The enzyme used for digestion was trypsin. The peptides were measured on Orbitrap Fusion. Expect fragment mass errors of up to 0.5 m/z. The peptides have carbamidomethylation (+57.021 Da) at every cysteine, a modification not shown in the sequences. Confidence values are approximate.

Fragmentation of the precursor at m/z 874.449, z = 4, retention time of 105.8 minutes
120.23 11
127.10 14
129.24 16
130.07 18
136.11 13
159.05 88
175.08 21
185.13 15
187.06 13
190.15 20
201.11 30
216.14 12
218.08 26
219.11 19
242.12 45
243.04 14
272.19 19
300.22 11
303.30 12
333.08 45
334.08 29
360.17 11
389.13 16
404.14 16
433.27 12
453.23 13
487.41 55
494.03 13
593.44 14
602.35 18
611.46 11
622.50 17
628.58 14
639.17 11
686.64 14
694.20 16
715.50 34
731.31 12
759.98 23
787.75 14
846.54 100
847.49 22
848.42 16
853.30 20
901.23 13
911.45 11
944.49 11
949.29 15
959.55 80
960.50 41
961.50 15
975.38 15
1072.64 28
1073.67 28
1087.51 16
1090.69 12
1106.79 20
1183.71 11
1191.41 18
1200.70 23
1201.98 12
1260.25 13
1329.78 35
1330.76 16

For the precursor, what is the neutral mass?
3493.767 Da = 4 × (m/z − 1.00728).

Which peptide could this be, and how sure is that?
GCDAFVLQSHPAPLNQWLMEQLIMIDALKR
Confidence: confident
Close rivals: none close

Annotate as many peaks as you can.
imm. W 159.05, y1 175.08, a2 190.15, b2 218.08, y2 303.30, b3 333.08, b4 404.14, y4 487.41, y5 602.35, y6 715.50, y7 846.54, y7+i 847.49, y15²⁺ 944.49, y24³⁺ 949.29, y8 959.55, y8+i 960.50, y9 1072.64, a10 or y28-H2O³⁺ 1087.51, y18²⁺ 1106.79, y10-NH3 1183.71, y10 1200.70, y11 1329.78, y11+i 1330.76

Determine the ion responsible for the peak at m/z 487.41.
m/z 487.41 represents y4, namely the last 4 residues (ALKR), charge 1+.

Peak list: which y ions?
y1, y2, y4, y5, y6, y7, y8, y9, y10, y11, y15, y18 and y24.

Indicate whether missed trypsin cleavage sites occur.
1 (after K29).